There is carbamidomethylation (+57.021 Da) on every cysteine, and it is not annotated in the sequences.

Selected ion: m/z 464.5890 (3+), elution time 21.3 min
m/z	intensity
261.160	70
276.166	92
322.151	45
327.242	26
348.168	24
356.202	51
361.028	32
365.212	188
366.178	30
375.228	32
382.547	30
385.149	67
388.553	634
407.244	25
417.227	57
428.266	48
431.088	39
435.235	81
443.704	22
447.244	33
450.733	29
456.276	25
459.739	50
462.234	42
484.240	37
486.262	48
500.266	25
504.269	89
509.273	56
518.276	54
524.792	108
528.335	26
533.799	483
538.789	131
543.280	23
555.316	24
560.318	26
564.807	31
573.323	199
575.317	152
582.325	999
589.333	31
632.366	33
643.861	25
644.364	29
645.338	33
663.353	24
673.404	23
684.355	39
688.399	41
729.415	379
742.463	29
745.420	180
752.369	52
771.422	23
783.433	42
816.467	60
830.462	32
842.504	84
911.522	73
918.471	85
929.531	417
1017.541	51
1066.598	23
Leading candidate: DIPHSLPKEEVK
Estimated confidence: 99%
Alternative assignments: none in contention
PTMs: none; Molecular formula: C62H102N16O20; Calculated monoisotopic mass: 1390.7456 Da; Backbone bonds with an ion: 8 of 11; Protein match: Polyhydroxyalkanoic acid system protein (MXAN_4137, Q1D4W1); Organism: Myxococcus xanthus; Precursor neutral mass: 1390.745 Da; Residues the ladder does not order: D1-I2, E10-K12
Ion assignments:
  322.151 internal PHS
  356.202 y6-H2O++
  365.212 y6++
  375.228 y3
  388.553 y10+++
  435.235 internal IPHS
  484.240 internal PKEE
  486.262 y4-H2O
  500.266 b9-H2O++
  504.269 y4
  509.273 b9++
  524.792 y9-H2O++
  533.799 y9++
  573.323 y10-H2O++
  582.325 y10++
  632.366 y5
  645.338 b6-H2O
  663.353 b6
  729.415 y6
  842.504 y7
  911.522 y8-H2O
  929.531 y8
  1017.541 b9
  1066.598 y9

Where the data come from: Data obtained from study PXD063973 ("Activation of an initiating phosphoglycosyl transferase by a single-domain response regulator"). The sample is from Myxococcus xanthus DK 1622. Enzymatic digestion was performed using trypsin. Measured on Orbitrap Exploris 480 (HCD).